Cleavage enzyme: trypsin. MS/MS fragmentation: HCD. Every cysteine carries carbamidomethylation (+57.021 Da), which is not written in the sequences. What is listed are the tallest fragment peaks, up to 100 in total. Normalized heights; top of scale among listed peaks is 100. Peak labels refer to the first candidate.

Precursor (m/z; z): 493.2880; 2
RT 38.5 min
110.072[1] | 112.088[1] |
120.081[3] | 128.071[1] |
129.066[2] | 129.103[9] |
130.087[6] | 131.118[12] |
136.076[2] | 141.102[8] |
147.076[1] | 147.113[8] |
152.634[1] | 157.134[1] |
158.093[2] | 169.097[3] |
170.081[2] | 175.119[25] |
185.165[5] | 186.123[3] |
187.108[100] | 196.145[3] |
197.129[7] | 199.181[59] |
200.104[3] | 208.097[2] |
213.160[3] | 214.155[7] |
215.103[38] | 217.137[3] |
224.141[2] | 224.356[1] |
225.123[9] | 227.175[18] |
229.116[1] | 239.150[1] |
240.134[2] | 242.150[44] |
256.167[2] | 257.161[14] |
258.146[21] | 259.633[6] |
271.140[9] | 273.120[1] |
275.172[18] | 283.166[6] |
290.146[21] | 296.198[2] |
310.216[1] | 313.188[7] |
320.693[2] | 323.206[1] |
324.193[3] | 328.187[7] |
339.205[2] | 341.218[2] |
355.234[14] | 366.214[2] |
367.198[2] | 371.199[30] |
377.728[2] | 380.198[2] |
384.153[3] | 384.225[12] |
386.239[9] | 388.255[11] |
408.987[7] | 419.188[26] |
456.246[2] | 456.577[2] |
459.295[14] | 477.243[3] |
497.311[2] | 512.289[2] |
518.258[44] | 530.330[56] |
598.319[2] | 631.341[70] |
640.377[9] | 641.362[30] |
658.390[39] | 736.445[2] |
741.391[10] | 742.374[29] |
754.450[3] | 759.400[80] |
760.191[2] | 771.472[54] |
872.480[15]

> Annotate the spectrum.
147.113 [y1+ +K] | 275.172 [y2+ +Q] | 388.255 [y3+ +I] | 459.295 [y4+ +A] | 530.330 [y5+ +A] | 658.390 [y6+ +Q] | 771.472 [y7+ +L] | 386.239 [y7++] | 215.103 [b2+ +N(+0.98)V] | 328.187 [b3+ +L] | 456.246 [b4+ +Q] | 598.319 [b6+ +AA] | 129.103 [y1-H2O+] | 130.087 [y1-NH3+] | 257.161 [y2-H2O+] | 258.146 [y2-NH3+] | 641.362 [y6-NH3+] | 754.450 [y7-NH3+] | 377.728 [y7-NH3++] | 187.108 [a2+] | 256.167 [AAI internal] | 271.140 [QAA internal] | 313.188 [LQA internal] | 341.218 [VLQ internal] | 384.225 [LQAA internal]

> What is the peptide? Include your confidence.
N(+0.98)VLQAAIQK - 0.99

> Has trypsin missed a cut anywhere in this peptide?
None were missed.

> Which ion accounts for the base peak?
The peak at m/z 187.108 comes from a2+, that is, the first 2 residues (NV), charge 1+, minus CO.

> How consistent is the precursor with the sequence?
The calculated m/z comes out at 493.2875, for an error of +1.1 ppm.